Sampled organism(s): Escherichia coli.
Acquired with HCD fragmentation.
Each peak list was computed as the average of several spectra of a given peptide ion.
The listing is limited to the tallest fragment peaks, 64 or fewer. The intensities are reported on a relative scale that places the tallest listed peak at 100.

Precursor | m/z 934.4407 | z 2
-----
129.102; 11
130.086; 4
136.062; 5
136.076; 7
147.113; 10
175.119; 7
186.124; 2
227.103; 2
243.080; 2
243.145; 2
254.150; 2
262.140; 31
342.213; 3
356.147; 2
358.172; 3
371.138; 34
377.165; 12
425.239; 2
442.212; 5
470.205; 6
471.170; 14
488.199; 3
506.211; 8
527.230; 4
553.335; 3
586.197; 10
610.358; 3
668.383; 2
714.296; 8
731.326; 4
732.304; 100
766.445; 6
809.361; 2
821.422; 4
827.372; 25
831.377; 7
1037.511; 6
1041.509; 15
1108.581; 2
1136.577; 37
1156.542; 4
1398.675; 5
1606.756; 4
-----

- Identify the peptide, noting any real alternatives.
  Q(pyro)MQVGGKDPLVPEEN(deam)DK (0.99)

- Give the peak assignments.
  732.304	y6
1136.577	b11
371.138	b3
262.140	y2
827.372	b8
1041.509	y9
471.170	int(PEEN(deam))
377.165	y3
129.102	y1-H2O
147.113	y1
586.197	int(PEEN(deam)D)
506.211	y4
714.296	y6-H2O
831.377	y7
1037.511	b10
470.205	b4
442.212	a4
1398.675	y13
1156.542	y10
130.086	y1-NH3
1606.756	b15
527.230	b5
488.199	y4-H2O
358.172	int(GGKD)
342.213	int(VGGK)
356.147	int(PEE)
227.103	int(PE)
243.080	b2
809.361	b8-H2O
425.239	int(DPLV)
1108.581	a11
186.124	int(GK)
243.145	int(GGK)